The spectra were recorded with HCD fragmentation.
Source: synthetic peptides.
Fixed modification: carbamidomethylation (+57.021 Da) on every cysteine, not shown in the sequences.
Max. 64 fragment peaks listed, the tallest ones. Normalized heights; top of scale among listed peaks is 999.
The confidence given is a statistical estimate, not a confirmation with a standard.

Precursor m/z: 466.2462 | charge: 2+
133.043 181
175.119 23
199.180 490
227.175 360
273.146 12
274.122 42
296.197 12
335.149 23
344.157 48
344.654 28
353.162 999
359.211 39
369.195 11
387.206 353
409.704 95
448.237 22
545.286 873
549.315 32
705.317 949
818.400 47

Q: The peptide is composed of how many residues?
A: Peptide length = 7 residues.

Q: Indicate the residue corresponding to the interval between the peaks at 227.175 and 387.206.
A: Between the peaks lies a gap of 160.031, matching cysteine (C) with carbamidomethylation, for which the residue mass is 160.031.

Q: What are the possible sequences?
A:
- LLCPLCR (99%)

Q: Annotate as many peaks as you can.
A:
133.043	imm(C(cam))
175.119	y1
199.180	a2
227.175	b2
273.146	y4++
274.122	int LC
335.149	y2
353.162	y5++
359.211	a3
369.195	b3-H2O
387.206	b3
409.704	y6++
448.237	y3
545.286	y4
705.317	y5
818.400	y6

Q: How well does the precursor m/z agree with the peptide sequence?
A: The theoretical m/z is 466.2462, which gives an error of -0.1 ppm.